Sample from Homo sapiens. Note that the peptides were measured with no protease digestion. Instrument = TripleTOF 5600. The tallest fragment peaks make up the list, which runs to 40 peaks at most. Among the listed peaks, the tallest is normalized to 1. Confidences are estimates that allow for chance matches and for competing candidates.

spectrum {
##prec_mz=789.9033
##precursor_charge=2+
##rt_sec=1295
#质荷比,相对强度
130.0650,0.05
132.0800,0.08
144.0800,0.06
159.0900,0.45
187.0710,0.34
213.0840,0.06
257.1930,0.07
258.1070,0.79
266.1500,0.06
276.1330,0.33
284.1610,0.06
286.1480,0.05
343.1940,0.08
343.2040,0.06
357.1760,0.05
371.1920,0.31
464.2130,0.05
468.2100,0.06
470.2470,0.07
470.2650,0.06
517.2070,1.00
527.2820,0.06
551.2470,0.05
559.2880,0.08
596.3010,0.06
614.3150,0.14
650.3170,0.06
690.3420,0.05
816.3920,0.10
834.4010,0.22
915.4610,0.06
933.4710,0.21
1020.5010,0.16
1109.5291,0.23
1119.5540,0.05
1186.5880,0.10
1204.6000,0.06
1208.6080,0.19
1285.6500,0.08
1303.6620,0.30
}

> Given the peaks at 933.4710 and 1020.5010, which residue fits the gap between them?
Difference 87.0300, in line with serine (S) (residue mass 87.0320).

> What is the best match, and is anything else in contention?
DAAIVGYKDSPSVWA (prob. 99%)

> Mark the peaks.
m/z 159.0900: Imm-W
m/z 187.0710: b2
m/z 258.1070: b3
m/z 266.1500: PSV-18 internal
m/z 276.1330: y2
m/z 284.1610: PSV internal
m/z 343.1940: a4
m/z 371.1920: b4
m/z 464.2130: GYKD internal
m/z 470.2470: PSVW internal
m/z 470.2650: b5
m/z 527.2820: b6
m/z 559.2880: y5
m/z 596.3010: y11-17^2+
m/z 690.3420: b7
m/z 915.4610: b9-18
m/z 933.4710: b9
m/z 1020.5010: b10
m/z 1109.5291: y10
m/z 1186.5880: b12-18
m/z 1204.6000: b12
m/z 1208.6080: y11
m/z 1285.6500: b13-18
m/z 1303.6620: b13